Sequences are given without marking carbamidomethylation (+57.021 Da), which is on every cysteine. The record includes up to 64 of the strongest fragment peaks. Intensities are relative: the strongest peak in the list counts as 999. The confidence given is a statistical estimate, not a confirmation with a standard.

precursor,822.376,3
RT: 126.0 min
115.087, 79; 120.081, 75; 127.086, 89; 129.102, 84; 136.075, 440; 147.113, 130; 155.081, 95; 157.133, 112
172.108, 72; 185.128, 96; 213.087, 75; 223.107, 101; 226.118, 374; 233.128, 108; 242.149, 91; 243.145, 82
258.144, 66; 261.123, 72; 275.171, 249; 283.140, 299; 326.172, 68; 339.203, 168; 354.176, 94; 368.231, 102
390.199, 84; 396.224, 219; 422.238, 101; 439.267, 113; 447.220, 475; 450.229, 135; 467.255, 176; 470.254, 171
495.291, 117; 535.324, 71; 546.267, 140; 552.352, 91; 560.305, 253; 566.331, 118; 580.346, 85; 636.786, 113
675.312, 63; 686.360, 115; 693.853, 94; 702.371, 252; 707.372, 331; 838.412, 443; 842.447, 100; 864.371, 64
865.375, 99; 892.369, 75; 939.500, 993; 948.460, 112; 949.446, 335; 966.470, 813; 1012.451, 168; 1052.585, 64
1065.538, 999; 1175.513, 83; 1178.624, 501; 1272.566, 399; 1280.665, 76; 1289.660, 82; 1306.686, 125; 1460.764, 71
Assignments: y1 (147.113) | y4 (546.267) | y5 (675.312) | y6 (865.375) | y7 (1012.451) | y8 (1175.513) | y9 (1272.566) | y9++ (636.786) | y1-H2O (129.102) | b8-H2O (892.369) | a2 (223.107) | Imm-F (120.081) | Imm-Y (136.075)
Best candidate: YSNEDTLSVALPYFW[Trp->Kynurenin]EHFDK - possible
Neutral mass: 2464.106 Da

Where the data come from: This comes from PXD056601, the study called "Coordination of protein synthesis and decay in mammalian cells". The analysed material came from Mus musculus. Digestion enzyme: trypsin. Measured on Orbitrap Exploris 480 (HCD).